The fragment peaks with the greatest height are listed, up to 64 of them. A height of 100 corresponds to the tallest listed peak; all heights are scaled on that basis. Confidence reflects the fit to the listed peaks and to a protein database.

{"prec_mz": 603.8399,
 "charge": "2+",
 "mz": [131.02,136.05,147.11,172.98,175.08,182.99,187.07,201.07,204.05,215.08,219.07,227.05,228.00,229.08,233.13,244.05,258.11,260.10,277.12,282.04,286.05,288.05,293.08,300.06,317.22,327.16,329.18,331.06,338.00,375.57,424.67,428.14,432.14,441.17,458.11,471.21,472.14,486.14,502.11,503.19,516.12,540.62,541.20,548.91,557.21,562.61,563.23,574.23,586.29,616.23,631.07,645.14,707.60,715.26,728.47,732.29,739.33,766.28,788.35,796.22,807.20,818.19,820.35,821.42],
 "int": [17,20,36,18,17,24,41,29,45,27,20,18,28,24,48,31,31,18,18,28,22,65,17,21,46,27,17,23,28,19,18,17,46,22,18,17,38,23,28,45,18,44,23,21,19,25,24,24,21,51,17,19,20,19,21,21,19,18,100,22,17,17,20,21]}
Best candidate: GTFITAIADIGK
ID confidence: high
Modified residues: none | Formula: C55H91N13O17 | Calculated mass: 1205.6656 Da | Precursor error: -0.3 ppm | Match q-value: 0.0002 | From protein: PHA accumulation regulator DNA-binding-like (Tery_2388, Q112G8) | Location: 76-87 | Organism: Trichodesmium erythraeum | Order not shown by the fragments: G1-I4, T5-A6
What each peak is: {"a2+": 131.02, "y1+": 147.11, "y2-NH3+": 187.07, "y2+": 204.05, "b3-H2O+": 288.05, "y3+": 317.22, "y4+": 432.14, "y5-NH3+": 486.14, "b5-H2O+": 502.11, "y5+": 503.19, "y6+": 616.23, "y8+": 788.35}

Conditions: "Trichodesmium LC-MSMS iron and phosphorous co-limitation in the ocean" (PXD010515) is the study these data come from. The sample derives from Trichodesmium erythraeum IMS101. Recorded for this sample: strain: IMS101. For digestion, trypsin was used. Data acquired on Orbitrap Fusion. Fragments were measured at unit resolution, so match them within 0.5 m/z.